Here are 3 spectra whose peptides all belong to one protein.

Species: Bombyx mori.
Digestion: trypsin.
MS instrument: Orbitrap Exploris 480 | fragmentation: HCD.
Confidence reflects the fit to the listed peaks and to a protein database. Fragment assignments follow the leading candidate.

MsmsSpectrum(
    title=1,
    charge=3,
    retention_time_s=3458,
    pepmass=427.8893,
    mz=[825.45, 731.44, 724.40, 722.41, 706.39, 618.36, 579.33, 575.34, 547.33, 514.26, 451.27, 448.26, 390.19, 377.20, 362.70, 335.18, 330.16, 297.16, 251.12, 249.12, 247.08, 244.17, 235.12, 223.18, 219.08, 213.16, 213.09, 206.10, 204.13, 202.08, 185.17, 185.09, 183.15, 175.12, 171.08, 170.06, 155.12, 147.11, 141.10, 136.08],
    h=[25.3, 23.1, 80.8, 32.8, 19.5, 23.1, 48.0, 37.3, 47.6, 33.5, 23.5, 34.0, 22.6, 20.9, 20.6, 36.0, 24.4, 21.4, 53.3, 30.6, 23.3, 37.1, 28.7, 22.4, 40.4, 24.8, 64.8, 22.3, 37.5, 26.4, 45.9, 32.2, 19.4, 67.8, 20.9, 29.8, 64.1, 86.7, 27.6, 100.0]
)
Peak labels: 147.11 (y1 +K) | 377.20 (y3 +TE) | 514.26 (y4 +H) | 724.40 (y6 +PL) | 362.70 (y6^2+) | 825.45 (y7 +T) | 390.19 (y10^3+ +PDM) | 249.12 (y4-NH3^2+) | 706.39 (y6-H2O) | 183.15 (a2)
Matches:
1. LPDMTPLHTEK	0.99

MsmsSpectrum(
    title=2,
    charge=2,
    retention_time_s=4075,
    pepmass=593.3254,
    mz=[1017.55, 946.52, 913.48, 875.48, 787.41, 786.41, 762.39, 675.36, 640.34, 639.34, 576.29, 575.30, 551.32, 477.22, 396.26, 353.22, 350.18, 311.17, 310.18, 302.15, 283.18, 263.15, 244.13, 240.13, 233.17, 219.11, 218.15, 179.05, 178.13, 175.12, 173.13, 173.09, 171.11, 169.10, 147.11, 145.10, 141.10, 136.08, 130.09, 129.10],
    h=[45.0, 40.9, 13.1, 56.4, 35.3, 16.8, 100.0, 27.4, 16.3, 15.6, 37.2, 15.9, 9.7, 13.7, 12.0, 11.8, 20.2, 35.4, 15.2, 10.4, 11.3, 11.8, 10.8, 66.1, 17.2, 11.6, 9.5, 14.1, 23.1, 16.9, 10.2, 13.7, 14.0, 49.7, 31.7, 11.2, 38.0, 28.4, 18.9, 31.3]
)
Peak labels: 175.12 (y1 +R) | 477.22 (y4 +AC(cam)A) | 576.29 (y5 +V) | 675.36 (y6 +V) | 762.39 (y7 +S) | 875.48 (y8 +L) | 946.52 (y9 +A) | 1017.55 (y10 +A) | 169.10 (b2 +AP) | 240.13 (b3 +A) | 311.17 (b4 +A) | 141.10 (a2) | 283.18 (a4) | 171.11 (internal-VA) | 353.22 (internal-PAAL)
Matches:
1. APAALSVVAC(cam)AR	0.99

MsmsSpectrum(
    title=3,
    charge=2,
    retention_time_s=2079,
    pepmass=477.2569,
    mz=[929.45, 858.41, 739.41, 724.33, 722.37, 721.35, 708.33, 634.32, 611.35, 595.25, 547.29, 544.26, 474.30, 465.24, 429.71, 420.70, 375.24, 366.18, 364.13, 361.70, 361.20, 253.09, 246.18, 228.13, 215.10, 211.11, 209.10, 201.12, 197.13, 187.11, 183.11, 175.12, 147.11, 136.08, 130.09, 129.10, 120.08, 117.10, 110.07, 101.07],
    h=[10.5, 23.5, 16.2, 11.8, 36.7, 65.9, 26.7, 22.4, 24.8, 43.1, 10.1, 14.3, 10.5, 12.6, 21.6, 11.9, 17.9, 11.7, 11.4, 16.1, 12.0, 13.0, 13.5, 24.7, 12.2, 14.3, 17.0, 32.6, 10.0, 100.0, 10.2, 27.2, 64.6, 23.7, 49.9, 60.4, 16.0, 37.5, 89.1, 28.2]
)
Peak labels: 147.11 (y1 +K) | 246.18 (y2 +V) | 474.30 (y4 +DI) | 611.35 (y5 +H) | 739.41 (y6 +Q) | 215.10 (b2 +DV) | 595.25 (b5 +QHD) | 708.33 (b6 +I) | 129.10 (y1-H2O) | 130.09 (y1-NH3) | 361.20 (y6-H2O^2+) | 361.70 (y6-NH3^2+) | 187.11 (a2) | 253.09 (internal-HD) | 366.18 (internal-HDI) | 101.07 (Q immonium) | 110.07 (H immonium)
Matches:
1. DVQHDIVK	0.99
Probable co-eluting peptide: VQLSAAHSSGDVTR [z=3] - 175.12 (y1) | 228.13 (b2) | 375.24 (y3) | 634.32 (y6) | 721.35 (y7) | 858.41 (y8) | 929.45 (y9)

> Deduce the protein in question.
DNA damage-binding protein 1 (A0A8R2AJ91).

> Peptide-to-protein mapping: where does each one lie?
APAALSVVACAR (495-506), LPDMTPLHTEK (568-578), DVQHDIVK (1071-1078).

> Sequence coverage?
Residues covered: 31; residues in the protein: 1108; coverage: 3%.